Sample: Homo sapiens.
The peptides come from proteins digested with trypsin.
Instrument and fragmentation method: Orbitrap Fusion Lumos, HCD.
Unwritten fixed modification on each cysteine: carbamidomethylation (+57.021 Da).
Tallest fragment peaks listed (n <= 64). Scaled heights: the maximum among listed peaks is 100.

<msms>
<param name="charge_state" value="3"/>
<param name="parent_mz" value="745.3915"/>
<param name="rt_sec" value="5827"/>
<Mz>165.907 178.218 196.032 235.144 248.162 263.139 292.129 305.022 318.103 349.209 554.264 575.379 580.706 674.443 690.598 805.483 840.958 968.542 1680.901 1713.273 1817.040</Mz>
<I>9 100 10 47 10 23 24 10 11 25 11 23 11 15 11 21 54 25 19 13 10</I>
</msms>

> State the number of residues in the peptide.
Number of residues: 17.

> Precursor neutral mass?
Taking the proton mass 1.00728 off the m/z and then multiplying by 3 gives 2233.153 Da.

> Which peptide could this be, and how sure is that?
YVYQPMEK[+114.0429]LYMVLITTK (very strong)

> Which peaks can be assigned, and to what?
ion	m/z
a_2	235.144
y_2	248.162
b_2	263.139
internal YQ	292.129
y_3	349.209
b_4	554.264
y_5	575.379
y_6	674.443
y_7	805.483
y_13^2	840.958
y_8	968.542
y_13	1680.901